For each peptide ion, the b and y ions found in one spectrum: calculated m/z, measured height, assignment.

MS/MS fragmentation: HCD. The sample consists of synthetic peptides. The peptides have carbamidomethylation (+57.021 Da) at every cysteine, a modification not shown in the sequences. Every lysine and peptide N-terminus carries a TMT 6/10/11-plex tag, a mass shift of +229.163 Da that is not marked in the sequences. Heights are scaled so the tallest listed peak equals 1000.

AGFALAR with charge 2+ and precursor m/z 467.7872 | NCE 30
175.119, 1000 = y(1);
246.156, 40 = y(2);
289.176, 10 = y(5)++;
301.207, 140 = b(1);
358.229, 50 = b(2);
359.240, 20 = y(3);
430.277, 40 = y(4);
505.297, 140 = b(3);
576.334, 500 = b(4);
577.346, 160 = y(5);
634.367, 140 = y(6);
689.418, 480 = b(5);
760.456, 320 = b(6)

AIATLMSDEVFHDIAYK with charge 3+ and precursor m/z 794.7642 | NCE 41
301.207, 420 = b(1);
376.276, 1000 = y(1);
414.291, 360 = b(2);
485.328, 350 = b(3);
488.277, 50 = y(6)++;
539.339, 460 = y(2);
586.376, 670 = b(4);
610.376, 650 = y(3);
699.460, 880 = b(5);
723.460, 550 = y(4);
830.501, 310 = b(6);
838.487, 470 = y(5);
917.533, 170 = b(7);
975.546, 200 = y(6);
1032.560, 450 = b(8);
1122.615, 110 = y(7);
1161.602, 490 = b(9);
1260.671, 130 = b(10);
1407.739, 80 = b(11)

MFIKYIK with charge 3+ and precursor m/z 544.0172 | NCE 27
361.211, 640 = b(1);
376.276, 620 = y(1);
489.360, 280 = y(2);
489.814, 570 = b(4)++;
505.344, 320 = y(4)++;
508.279, 420 = b(2);
561.886, 520 = y(5)++;
571.346, 350 = b(5)++;
627.888, 460 = b(6)++;
635.420, 1000 = y(6)++;
652.423, 400 = y(3)

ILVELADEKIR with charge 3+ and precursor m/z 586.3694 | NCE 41
175.119, 940 = y(1);
288.203, 90 = y(2);
323.234, 180 = y(3)++;
343.254, 950 = b(1);
387.755, 980 = y(4)++;
445.269, 90 = y(5)++;
456.338, 940 = b(2);
480.787, 70 = y(6)++;
537.329, 260 = y(7)++;
555.407, 600 = b(3);
601.851, 130 = y(8)++;
645.461, 60 = y(3);
651.385, 230 = y(9)++;
684.449, 1000 = b(4);
707.927, 450 = y(10)++;
735.453, 220 = b(9)++;
774.503, 220 = y(4);
791.995, 130 = b(10)++;
797.533, 270 = b(5);
868.570, 80 = b(6);
889.530, 130 = y(5);
960.568, 250 = y(6);
983.597, 250 = b(7);
1073.652, 180 = y(7);
1112.640, 80 = b(8);
1202.694, 250 = y(8);
1301.763, 160 = y(9);
1414.847, 110 = y(10)

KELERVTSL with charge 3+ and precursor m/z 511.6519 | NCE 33
132.102, 495 = y(1);
219.134, 838 = y(2);
294.218, 505 = b(1)++;
320.182, 81 = y(3);
358.739, 1000 = b(2)++;
415.281, 455 = b(3)++;
479.802, 667 = b(4)++;
557.853, 71 = b(5)++;
575.351, 162 = y(5);
657.911, 71 = b(7)++;
701.427, 51 = b(8)++;
817.478, 182 = y(7);
946.520, 131 = y(8)

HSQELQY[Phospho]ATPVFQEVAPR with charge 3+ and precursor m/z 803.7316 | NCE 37
175.119, 170 = y(1);
227.634, 20 = b(2)++;
272.172, 200 = y(2);
291.664, 100 = b(3)++;
343.209, 180 = y(3);
356.185, 660 = b(4)++;
367.229, 210 = b(1);
412.727, 360 = b(5)++;
442.277, 200 = y(4);
454.261, 120 = b(2);
476.756, 550 = b(6)++;
521.788, 120 = y(9)++;
571.320, 170 = y(5);
572.311, 40 = y(10)++;
582.320, 200 = b(3);
598.271, 460 = b(7)++;
633.789, 50 = b(8)++;
699.378, 160 = y(6);
711.362, 660 = b(4);
824.446, 540 = b(5);
846.447, 550 = y(7);
945.515, 180 = y(8);
952.505, 200 = b(6);
1042.568, 1000 = y(9);
1143.616, 150 = y(10);
1195.535, 80 = b(7);
1214.653, 100 = y(11);
1266.572, 40 = b(8);
1457.682, 30 = y(12)

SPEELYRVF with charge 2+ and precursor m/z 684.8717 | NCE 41
166.086, 60 = y(1);
265.155, 50 = y(2);
317.202, 460 = b(1);
421.256, 70 = y(3);
543.298, 290 = b(3);
552.798, 190 = b(7)++;
584.319, 70 = y(4);
602.332, 20 = b(8)++;
672.340, 1000 = b(4);
697.403, 210 = y(5);
785.424, 510 = b(5);
826.446, 170 = y(6);
948.488, 160 = b(6);
955.488, 60 = y(7);
1052.541, 300 = y(8)

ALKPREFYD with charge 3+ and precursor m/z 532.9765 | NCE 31
134.045, 275 = y(1);
297.108, 500 = y(2);
301.207, 175 = b(1);
386.278, 1000 = b(3)++;
414.291, 100 = b(2);
512.855, 100 = b(5)++;
592.319, 100 = y(7)++;
648.861, 200 = y(8)++;
650.911, 175 = b(7)++;
732.442, 100 = b(8)++;
826.373, 175 = y(6)

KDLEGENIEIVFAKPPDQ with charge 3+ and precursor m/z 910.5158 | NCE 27
351.731, 50 = b(2)++;
359.156, 30 = y(3);
407.237, 10 = y(5)++;
456.209, 1000 = y(4);
472.794, 30 = b(4)++;
516.290, 20 = y(7)++;
565.827, 50 = b(6)++;
622.848, 130 = b(7)++;
679.390, 170 = b(8)++;
702.455, 10 = b(2);
743.429, 20 = y(11)++;
743.911, 490 = b(9)++;
800.453, 420 = b(10)++;
813.467, 170 = y(5);
849.988, 310 = b(11)++;
884.504, 140 = y(6);
923.522, 80 = b(12)++;
959.040, 50 = b(13)++;
1031.572, 160 = y(7);
1130.646, 90 = b(6);
1137.669, 310 = b(14)++;
1243.725, 30 = y(9);
1372.767, 20 = y(10)

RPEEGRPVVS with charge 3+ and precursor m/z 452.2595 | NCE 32
106.050, 750 = y(1);
193.639, 583 = b(1)++;
205.118, 500 = y(2);
306.687, 583 = b(3)++;
371.208, 500 = b(4)++;
386.271, 167 = b(1);
399.719, 83 = b(5)++;
401.239, 167 = y(4);
477.770, 333 = b(6)++;
485.254, 250 = y(9)++;
575.830, 417 = b(8)++;
614.362, 1000 = y(6);
625.364, 83 = b(9)++;
743.405, 667 = y(7);
872.447, 167 = y(8);
969.500, 750 = y(9)

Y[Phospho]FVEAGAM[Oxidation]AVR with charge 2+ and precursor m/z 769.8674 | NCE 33
175.119, 1000 = y(1);
274.187, 150 = y(2);
345.224, 210 = y(3);
473.200, 470 = b(1);
492.260, 80 = y(4);
620.268, 230 = b(2);
691.356, 500 = y(7);
719.337, 360 = b(3);
820.398, 280 = y(8);
848.379, 710 = b(4);
919.416, 370 = b(5);
976.438, 240 = b(6);
1047.475, 310 = b(7);
1066.535, 150 = y(10);
1194.510, 120 = b(8);
1265.547, 80 = b(9);
1364.616, 120 = b(10)